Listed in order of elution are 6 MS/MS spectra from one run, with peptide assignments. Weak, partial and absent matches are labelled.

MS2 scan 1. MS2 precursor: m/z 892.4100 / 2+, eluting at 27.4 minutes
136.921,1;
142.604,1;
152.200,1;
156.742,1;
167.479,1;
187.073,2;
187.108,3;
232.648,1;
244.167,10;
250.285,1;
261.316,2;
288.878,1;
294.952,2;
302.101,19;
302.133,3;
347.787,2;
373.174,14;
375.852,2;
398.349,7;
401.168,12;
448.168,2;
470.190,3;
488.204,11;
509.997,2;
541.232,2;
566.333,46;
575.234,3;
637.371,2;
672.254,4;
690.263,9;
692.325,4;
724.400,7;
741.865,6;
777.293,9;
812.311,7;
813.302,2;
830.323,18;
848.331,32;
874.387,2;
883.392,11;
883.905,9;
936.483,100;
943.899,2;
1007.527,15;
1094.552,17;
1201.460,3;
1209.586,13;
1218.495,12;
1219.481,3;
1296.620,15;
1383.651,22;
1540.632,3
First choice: GEDVSSDSAPDSAPGPAPK, probability 0.99
Protein: E3 ubiquitin-protein ligase RING1 (RING1, Q06587)
Peak assignments: b2 187.07, VS internal 187.11, y2 244.17, b3 302.10, a4 373.17, b4 401.17, b5-18 470.19, b5 488.20, y6 566.33, b6 575.23, y7 637.37, b7-18 672.25, b7 690.26, y15^2 692.33, y8 724.40, y16^2 741.87, b8 777.29, b9-18 830.32, b9 848.33, precursor-18^2 883.39, precursor-17^2 883.91, y10 936.48, y11 1007.53, y12 1094.55, y13 1209.59, b13 1218.50, y14 1296.62, y15 1383.65, b17 1540.63

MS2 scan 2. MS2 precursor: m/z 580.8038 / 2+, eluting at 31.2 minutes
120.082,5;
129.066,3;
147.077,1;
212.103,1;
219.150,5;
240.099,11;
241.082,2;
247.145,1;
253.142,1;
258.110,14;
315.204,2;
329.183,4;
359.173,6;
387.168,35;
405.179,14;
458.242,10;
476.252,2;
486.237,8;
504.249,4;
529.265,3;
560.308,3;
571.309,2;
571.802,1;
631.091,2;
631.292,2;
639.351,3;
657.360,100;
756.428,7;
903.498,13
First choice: Q(deam)QFVPPTQSK, probability 0.55; else QQ(deam)FVPPTQSK, probability 0.30
The fragments leave the site open.
Protein: YY1-associated factor 2 (YAF2, Q8IY57)
Peak assignments (best match): imm. F 120.08, FV-28 internal 219.15, b2-18 240.10, b2-17 241.08, FV internal 247.15, b2 258.11, y6^2 329.18, b3-18 387.17, b3 405.18, a4 476.25, b4-18 486.24, b4 504.25, y5 560.31, precursor-18^2 571.80, y6-18 639.35, y6 657.36, y7 756.43, y8 903.50

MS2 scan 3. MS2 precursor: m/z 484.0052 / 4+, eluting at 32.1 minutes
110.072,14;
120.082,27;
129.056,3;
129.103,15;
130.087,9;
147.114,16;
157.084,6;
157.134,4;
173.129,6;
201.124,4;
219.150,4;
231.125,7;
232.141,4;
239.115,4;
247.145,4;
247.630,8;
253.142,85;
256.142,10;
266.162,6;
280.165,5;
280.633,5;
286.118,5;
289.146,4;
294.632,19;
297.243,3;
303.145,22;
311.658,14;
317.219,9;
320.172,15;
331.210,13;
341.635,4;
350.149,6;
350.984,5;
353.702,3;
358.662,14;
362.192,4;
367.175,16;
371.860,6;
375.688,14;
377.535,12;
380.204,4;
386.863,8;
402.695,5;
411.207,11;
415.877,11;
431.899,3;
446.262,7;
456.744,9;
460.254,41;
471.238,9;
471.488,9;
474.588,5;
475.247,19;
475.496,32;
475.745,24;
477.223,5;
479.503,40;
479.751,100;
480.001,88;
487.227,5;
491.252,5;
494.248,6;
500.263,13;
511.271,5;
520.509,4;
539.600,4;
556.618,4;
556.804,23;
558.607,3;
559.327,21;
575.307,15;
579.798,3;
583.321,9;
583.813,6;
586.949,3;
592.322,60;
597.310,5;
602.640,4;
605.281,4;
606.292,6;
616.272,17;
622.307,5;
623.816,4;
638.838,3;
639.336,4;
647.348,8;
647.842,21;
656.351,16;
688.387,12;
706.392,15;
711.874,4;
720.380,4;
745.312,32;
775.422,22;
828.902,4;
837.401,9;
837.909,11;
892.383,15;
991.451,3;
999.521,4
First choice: KHNNQQALSHSIEEGLK, probability 0.99
Protein: E3 ubiquitin-protein ligase RING2 (RNF2, Q99496)
Peak assignments: imm. H 110.07, y1-18 129.10, y1-17 130.09, y1 147.11, LS-28 internal 173.13, LS internal 201.12, b4-17^2 239.12, b4^2 247.63, b2 266.16, b5-17^2 303.15, b5^2 311.66, y3 317.22, b3-18 362.19, b6-17^2 367.18, b6^2 375.69, b3 380.20, b10^3 386.86, b7-17^2 402.70, b7^2 411.21, b11^3 415.88, y4 446.26, y8^2 456.74, b4-17 477.22, precursor-18^4 479.50, precursor-17^4 479.75, precursor-17^4 iso1 480.00, y9-18^2 491.25, b4 494.25, y9^2 500.26, b14^3 539.60, y15^3 556.62, y10^2 556.80, b15^3 558.61, y5 575.31, b10^2 579.80, y11-18^2 583.32, y11-17^2 583.81, y11^2 592.32, b5-17 605.28, b5 622.31, y12-18^2 647.35, y12-17^2 647.84, y12^2 656.35, y6 688.39, y13-17^2 711.87, y13^2 720.38, y7 775.42, b15-17^2 828.90, b15^2 837.40, b15^2 iso1 837.91, y9 999.52

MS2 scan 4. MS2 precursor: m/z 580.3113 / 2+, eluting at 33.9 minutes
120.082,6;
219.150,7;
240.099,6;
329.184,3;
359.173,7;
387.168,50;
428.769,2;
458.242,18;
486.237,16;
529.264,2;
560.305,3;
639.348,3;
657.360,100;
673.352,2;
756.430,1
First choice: QQFVPPTQSK, probability 0.90
Protein: YY1-associated factor 2 (YAF2, Q8IY57)
Peak assignments: imm. F 120.08, b2-17 240.10, y6^2 329.18, b3-17 387.17, b4-17 486.24, y5 560.31, y6-18 639.35, y6 657.36, y7 756.43

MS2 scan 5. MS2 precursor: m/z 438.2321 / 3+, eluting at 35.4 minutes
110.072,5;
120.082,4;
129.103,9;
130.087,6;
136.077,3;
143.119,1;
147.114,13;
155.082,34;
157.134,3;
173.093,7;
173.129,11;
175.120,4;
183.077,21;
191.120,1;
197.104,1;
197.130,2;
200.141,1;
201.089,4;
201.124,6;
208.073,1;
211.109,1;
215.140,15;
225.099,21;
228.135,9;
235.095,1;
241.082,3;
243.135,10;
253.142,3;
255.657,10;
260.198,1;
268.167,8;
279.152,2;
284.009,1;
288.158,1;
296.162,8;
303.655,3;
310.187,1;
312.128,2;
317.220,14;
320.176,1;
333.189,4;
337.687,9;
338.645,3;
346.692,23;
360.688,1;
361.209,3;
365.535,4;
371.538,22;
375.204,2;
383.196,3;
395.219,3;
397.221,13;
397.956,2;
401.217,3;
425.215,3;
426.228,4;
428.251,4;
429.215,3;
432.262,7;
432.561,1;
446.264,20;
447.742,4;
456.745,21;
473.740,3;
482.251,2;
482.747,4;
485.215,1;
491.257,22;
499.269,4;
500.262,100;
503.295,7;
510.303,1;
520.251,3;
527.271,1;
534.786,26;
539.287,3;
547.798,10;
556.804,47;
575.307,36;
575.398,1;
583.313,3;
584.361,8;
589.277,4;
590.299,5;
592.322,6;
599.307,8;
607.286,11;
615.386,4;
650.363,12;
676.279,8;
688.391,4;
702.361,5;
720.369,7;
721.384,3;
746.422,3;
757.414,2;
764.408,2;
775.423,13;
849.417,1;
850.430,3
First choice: Q(deam)ALSHSIEEGLK, probability 0.99
Protein: E3 ubiquitin-protein ligase RING2 (RNF2, Q99496)
Peak assignments: imm. H 110.07, y1-18 129.10, y1-17 130.09, y1 147.11, a2 173.09, LS-28 internal 173.13, b2-18 183.08, SH-28 internal 197.10, b2 201.09, LS internal 201.12, IE-28 internal 215.14, SH internal 225.10, IE internal 243.14, y2 260.20, y5-18^2 279.15, y5^2 288.16, b3-18 296.16, y3 317.22, b7-18^2 360.69, y10^3 371.54, b4-18 383.20, y11^3 395.22, b8-18^2 425.22, y4-18 428.25, precursor-17^3 432.56, y4 446.26, y8-18^2 447.74, y8^2 456.75, y9-18^2 491.26, y9^2 500.26, b5-18 520.25, y10-18^2 547.80, y10^2 556.80, y5 575.31, y11-18^2 583.31, y11^2 592.32, b6-18 607.29, y6 688.39, b7-18 720.37, y7-18 757.41, y7 775.42, b8-18 849.42

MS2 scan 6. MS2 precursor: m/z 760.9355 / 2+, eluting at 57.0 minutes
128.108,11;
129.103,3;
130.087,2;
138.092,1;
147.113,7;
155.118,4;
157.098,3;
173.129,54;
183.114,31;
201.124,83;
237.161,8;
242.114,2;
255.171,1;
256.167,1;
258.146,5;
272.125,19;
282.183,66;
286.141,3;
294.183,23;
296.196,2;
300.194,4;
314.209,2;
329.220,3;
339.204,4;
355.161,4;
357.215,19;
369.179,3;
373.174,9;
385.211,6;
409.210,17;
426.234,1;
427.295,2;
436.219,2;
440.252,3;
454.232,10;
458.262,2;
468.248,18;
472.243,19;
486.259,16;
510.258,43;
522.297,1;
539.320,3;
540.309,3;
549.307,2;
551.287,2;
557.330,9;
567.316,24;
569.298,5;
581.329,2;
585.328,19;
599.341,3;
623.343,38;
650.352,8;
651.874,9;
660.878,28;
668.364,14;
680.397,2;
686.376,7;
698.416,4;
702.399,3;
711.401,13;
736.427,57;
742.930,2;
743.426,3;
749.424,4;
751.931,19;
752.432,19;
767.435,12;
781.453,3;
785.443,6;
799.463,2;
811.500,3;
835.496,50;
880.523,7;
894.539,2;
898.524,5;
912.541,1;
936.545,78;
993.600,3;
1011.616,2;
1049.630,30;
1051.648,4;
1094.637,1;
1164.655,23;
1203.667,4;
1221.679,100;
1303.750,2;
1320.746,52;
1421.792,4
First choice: VTVGDLTVIITDFK, probability 0.99
Protein: YY1-associated factor 2 (YAF2, Q8IY57)
Peak assignments: y1-18 129.10, y1-17 130.09, y1 147.11, VG internal 157.10, a2 173.13, b2-18 183.11, b2 201.12, TVG internal 258.15, VGD internal 272.13, b3-18 282.18, GDL internal 286.14, y2 294.18, LTV-18 internal 296.20, b3 300.19, LTV internal 314.21, a4 329.22, b4-18 339.20, b4 357.22, TVGD internal 373.17, VGDL internal 385.21, y3 409.21, LTVI internal 427.30, b5-18 454.23, b5 472.24, y4 510.26, a6 557.33, b6-18 567.32, b6 585.33, y5 623.34, y12-18^2 651.87, y12^2 660.88, b7-18 668.36, b7 686.38, y13-18^2 702.40, y13^2 711.40, y6 736.43, precursor-18^2 751.93, precursor-18^2 iso1 752.43, b8-18 767.44, b8 785.44, y7 835.50, b9-18 880.52, b9 898.52, y8 936.55, b10-18 993.60, b10 1011.62, y9 1049.63, y10 1164.66, y11-18 1203.67, y11 1221.68, y12 1320.75, y13 1421.79

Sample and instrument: Derived from Homo sapiens. The technique used to fragment the peptides was HCD.